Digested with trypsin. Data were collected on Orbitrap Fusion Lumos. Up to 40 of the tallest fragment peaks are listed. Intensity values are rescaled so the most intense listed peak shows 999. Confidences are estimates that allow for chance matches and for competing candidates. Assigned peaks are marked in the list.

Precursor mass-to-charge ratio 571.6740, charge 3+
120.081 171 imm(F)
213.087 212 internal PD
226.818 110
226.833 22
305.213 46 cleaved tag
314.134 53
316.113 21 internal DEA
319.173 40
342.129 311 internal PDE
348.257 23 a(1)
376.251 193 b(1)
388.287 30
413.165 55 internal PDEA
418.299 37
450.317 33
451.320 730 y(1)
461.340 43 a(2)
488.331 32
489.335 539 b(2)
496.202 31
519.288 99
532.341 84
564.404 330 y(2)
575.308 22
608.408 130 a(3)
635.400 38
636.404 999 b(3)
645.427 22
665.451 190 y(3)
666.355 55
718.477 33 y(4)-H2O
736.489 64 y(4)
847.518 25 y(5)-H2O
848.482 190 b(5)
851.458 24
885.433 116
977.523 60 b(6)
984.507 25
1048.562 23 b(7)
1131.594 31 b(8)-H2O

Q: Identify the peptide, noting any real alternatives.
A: (+304.21)-ALFPDEATLK(+304.21)
Confidence: 99%
Also possible: -

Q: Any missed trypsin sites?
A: None were missed.